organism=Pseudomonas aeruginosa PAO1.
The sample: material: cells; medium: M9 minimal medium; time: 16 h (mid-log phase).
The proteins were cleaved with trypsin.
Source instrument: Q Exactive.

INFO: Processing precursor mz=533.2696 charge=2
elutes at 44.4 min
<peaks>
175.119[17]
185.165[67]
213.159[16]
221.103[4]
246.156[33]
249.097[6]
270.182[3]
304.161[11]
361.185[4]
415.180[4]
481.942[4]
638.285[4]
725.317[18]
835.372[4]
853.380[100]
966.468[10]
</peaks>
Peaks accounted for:
y1 +R: 175.119
y2 +A: 246.156
y3 +D: 361.185
y5 +NY: 638.285
y6 +S: 725.317
y8 +GA: 853.380
y9 +I: 966.468
b2 +VI: 213.159
b3 +G: 270.182
y8-H2O: 835.372
a2: 185.165
Possible identities: {"VIGASNYDAR": 0.99}
Calculated mass: 1064.5251 Da | Error: -0.4 ppm | Explained intensity: 91% | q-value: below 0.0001 | Source protein: Probable oxidoreductase (PA3795, Q9HXK2) | Residues: 152-161 | Observed mass: 1064.525 Da | Residues the ladder does not order: N6-Y7